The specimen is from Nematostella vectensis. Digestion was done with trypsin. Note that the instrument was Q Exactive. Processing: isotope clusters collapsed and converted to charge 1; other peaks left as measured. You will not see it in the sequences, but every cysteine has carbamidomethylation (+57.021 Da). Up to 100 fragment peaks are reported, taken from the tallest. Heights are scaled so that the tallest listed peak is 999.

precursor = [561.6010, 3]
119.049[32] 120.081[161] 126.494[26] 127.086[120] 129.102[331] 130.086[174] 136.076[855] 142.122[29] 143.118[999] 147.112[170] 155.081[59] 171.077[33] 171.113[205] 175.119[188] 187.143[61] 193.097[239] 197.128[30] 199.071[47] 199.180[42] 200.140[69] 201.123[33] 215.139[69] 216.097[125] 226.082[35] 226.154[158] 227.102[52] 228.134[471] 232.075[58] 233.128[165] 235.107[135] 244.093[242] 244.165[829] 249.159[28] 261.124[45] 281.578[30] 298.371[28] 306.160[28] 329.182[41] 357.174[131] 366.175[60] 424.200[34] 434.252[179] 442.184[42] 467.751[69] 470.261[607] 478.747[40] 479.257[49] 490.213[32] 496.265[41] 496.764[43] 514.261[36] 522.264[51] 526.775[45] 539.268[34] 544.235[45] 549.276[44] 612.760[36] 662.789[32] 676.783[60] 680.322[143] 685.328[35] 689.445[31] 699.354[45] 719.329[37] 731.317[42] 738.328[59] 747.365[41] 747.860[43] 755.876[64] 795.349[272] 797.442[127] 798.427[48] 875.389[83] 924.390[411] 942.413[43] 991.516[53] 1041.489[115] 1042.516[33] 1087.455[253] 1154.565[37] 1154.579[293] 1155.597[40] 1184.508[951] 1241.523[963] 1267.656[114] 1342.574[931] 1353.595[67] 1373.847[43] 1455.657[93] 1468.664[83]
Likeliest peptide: GGLLTGPYEDMDKMR
Posterior probability: 0.99
PTMs: none
Elemental formula: C71H115N19O24S2
Monoisotopic mass: 1681.7804 Da
Cleavages seen: 12 of 14
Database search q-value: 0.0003
Protein's organism: Nematostella vectensis
Peaks accounted for: int. GP-CO 127.086, imm(Y) 136.076, int. GL-CO 143.118, int. GP 155.081, int. GL 171.113, y1 175.119, int. LT-CO 187.143, int. LT-H2O 197.128, a3 200.140, int. LT 215.139, b3 228.134, int. PY-CO 233.128, int. PY 261.124, y2 306.160, y3 434.252, y8^2 544.235, y4 549.276, y10-NH3^2 612.760, y11-H2O^2 662.789, y5 680.322, y12-H2O^2 719.329, y6 795.349, y7 924.390, y8 1087.455, y9 1184.508, y10 1241.523, y11 1342.574, y12 1455.657